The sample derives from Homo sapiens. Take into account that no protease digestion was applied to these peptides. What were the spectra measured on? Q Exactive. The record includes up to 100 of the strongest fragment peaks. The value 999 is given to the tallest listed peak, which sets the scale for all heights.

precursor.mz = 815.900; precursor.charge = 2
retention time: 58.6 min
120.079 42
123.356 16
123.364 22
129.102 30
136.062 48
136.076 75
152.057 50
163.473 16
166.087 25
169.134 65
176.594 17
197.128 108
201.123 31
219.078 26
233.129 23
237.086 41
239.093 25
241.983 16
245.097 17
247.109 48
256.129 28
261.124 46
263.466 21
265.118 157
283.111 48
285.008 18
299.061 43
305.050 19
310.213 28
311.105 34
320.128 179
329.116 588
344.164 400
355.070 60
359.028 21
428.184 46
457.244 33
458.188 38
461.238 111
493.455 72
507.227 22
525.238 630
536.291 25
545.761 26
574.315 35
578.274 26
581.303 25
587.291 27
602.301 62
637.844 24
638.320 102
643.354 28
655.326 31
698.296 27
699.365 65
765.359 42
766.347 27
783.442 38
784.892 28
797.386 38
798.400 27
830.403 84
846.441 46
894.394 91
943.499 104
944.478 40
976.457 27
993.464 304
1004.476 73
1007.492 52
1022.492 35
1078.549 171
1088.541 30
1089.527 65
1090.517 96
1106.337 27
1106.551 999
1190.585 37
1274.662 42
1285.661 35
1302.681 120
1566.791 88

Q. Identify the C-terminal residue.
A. Tyrosine (Y)

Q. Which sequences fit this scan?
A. YPFKNDEVLPVM(ox)Y (very high)

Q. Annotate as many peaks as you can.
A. 329.116 = y2, 428.184 = y3, 525.238 = y4, 638.320 = y5, 261.124 = b2, 536.291 = b4, 765.359 = b6, 894.394 = b7, 993.464 = b8, 1106.551 = b9, 602.301 = b10^2+, 1302.681 = b11, 265.118 = y2-CH4SO, 311.105 = y2-H2O, 461.238 = y4-CH4SO, 507.227 = y4-H2O, 976.457 = b8-NH3, 1088.541 = b9-H2O, 1089.527 = b9-NH3, 1285.661 = b11-NH3, 233.129 = a2, 1078.549 = a9, 169.134 = int PV-CO, 197.128 = int PV, 247.109 = int VM(ox), 310.213 = int VLP, 344.164 = int PVM(ox), 457.244 = int LPVM(ox), 458.188 = int NDEV, 120.079 = F immonium, 136.076 = Y immonium